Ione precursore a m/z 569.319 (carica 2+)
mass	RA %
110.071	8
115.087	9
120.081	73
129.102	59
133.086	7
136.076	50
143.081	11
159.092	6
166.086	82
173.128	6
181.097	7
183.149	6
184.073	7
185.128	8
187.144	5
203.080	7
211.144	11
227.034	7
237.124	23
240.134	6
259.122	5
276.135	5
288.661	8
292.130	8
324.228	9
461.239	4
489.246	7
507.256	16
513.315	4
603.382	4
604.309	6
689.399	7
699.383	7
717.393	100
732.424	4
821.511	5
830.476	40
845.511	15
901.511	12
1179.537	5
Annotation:
166.09	y1
237.12	y2
507.26	b4
604.31	b5
717.39	b6
830.48	b7
901.51	b8
240.13	b2-17
489.25	b4-18
699.38	b6-18
689.40	a6
115.09	internal-AA-28
143.08	internal-AA
183.15	internal-PL-28
185.13	internal-LA
211.14	internal-PL
292.13	internal-QY
324.23	internal-PLL
461.24	internal-YSPL
120.08	F immonium
136.08	Y immonium
Potential peptides:
1. KQYSPLLAAF (confidence 99%)
Modified residues: none | Theoretical neutral mass: 1136.6230 Da | Cleavages seen: 6 of 9 | Species: Homo sapiens | Precursor neutral mass: 1136.623 Da | Order taken from the database: K1-S4

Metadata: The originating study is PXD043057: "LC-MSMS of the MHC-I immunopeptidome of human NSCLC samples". Organism(s): Homo sapiens. Conditions of this sample: material: lung tumor tissue; clinical group: non-small cell lung carcinoma; extract: MHC class I immunoprecipitation (W6/32), eluted peptides. Take into account that no protease digestion was applied to these peptides. The mass spectrometer used for acquisition was orbitrap.